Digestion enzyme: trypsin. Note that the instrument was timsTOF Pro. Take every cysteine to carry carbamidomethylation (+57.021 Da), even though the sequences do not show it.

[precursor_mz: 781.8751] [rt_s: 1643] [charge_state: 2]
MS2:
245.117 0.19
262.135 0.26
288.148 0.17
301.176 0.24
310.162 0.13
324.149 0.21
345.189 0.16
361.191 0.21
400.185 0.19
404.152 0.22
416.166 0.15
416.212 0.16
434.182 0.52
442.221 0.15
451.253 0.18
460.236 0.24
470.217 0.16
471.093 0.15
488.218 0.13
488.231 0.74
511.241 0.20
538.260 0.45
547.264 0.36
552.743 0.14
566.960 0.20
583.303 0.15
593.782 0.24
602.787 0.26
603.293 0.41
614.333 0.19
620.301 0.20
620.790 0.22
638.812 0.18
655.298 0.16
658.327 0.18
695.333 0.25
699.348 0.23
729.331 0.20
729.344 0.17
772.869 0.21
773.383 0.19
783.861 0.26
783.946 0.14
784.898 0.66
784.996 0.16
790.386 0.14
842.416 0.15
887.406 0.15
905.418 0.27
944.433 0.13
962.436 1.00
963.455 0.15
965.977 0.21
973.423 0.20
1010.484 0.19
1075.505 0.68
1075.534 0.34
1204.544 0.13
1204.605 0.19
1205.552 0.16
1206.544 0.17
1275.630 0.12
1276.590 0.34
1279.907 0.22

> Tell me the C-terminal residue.
Lysine [K].

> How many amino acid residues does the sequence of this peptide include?
Residue count: 15.

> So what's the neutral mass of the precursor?
Using (m/z − 1.00728) × 2, the mass is 1561.736 Da.

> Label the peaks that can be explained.
262.135 -> y2 +DK; 434.182 -> y4 +GD; 547.264 -> y5 +L; 790.386 -> y7 +DK; 905.418 -> y8 +D; 962.436 -> y9 +G; 1075.534 -> y10 +L; 538.260 -> y10^2+; 1204.544 -> y11 +E; 602.787 -> y11^2+; 1275.630 -> y12 +A; 288.148 -> b3 +SSL; 488.231 -> b5 +AE; 658.327 -> b7 +LG; 245.117 -> y2-17; 416.166 -> y4-18; 887.406 -> y8-18; 944.433 -> y9-18; 593.782 -> y11-18^2+; 729.344 -> y14-18^2+; 470.217 -> b5-18; 583.303 -> b6-18; 460.236 -> a5; 772.869 -> precursor-18^2+; 1205.552 -> y11 isotope

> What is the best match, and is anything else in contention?
SSLAELGDDKLGDDK
Certainty: confident

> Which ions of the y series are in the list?
y2, y4, y5, y7, y8, y9, y10, y11 and y12.

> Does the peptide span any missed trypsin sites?
The peptide has 1, after K10.